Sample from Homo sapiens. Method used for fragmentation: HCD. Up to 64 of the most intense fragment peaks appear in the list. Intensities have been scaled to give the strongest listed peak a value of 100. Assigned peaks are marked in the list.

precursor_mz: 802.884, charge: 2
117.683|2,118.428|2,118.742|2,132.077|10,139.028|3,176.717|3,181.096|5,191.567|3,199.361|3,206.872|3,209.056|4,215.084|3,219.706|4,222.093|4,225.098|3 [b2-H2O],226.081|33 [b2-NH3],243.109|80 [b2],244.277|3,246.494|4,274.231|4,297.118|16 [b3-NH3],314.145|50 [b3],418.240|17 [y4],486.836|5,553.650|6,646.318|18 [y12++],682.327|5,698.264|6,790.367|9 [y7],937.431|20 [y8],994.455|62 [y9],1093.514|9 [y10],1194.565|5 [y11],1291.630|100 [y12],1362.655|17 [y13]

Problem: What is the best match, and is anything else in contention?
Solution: NQAPTVGFEQDVGSR 99%

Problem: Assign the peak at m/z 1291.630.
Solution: The identity of the m/z 1291.630 peak is y12: the last 12 residues (PTVGFEQDVGSR), charge 1+.